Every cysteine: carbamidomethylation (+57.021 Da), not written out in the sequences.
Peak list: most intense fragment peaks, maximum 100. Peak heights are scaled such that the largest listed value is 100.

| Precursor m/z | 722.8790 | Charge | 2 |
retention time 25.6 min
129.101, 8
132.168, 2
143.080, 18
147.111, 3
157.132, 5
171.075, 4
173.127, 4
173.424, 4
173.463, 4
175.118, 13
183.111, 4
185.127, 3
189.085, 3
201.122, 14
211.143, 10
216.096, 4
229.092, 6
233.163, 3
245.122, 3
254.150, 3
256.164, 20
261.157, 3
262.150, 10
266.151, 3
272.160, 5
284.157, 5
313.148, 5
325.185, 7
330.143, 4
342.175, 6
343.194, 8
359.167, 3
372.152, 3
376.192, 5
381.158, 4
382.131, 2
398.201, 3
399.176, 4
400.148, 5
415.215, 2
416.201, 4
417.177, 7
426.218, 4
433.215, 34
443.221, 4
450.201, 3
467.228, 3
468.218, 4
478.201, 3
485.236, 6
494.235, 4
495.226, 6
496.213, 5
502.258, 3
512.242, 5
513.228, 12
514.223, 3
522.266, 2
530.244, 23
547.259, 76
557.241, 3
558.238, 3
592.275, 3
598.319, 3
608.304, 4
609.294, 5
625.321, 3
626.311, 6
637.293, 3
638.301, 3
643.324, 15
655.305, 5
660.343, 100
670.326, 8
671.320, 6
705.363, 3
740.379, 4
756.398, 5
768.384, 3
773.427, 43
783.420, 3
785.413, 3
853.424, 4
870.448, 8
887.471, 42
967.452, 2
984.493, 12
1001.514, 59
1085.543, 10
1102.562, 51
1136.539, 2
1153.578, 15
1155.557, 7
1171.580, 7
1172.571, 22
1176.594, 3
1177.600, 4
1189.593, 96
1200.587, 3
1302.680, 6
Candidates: {"AAISTNNLLNGNSR": "99%"}
Mods: none
Precursor mass error: +0.3 ppm
Intensity explained: 73%
Taxon: Fusobacterium nucleatum
Order not fixed by the main ion series: none
Ions assigned:
660.343 y6
1189.593 y11
547.259 y5
1001.514 y9
1102.562 y10
773.427 y7
887.471 y8
433.215 y4
1172.571 y11-NH3
256.164 b3
143.080 b2
643.324 y6-NH3
201.122 IS internal
175.118 y1
984.493 y9-NH3
262.150 y2
1085.543 y10-NH3
343.194 b4
870.448 y8-NH3
325.185 b4-H2O
1171.580 y11-H2O
1302.680 y12
229.092 NN internal
342.175 NNL internal
655.305 b7-NH3
376.192 y3
157.132 AI-CO internal
756.398 y7-NH3
272.160 AIS internal
171.075 ST-H2O internal
216.096 TN internal
173.127 IS-CO internal
330.143 TNN internal
183.111 IS-H2O internal
185.127 AI internal
189.085 ST internal
254.150 AIS-H2O internal
785.413 b8
359.167 y3-NH3
768.384 b8-NH3
245.122 y2-NH3

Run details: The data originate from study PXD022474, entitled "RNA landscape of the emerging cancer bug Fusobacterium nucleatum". Taxon: Fusobacterium nucleatum subsp. nucleatum ATCC 23726. The study maps the RNA landscape of Fusobacterium nucleatum and tests the regulatory sRNA FoxI by proteomics. Total protein or outer membrane fractions were analysed from bacteria carrying an empty vector, a FoxI overexpression plasmid, or a plasmid expressing the mutant FoxI-3C, with a gel region of interest analysed. Conditions of this sample: strain: ATCC 23726. Peptides were generated by digestion with trypsin. The fragmentation method was HCD, and the measurements were made on Orbitrap Fusion.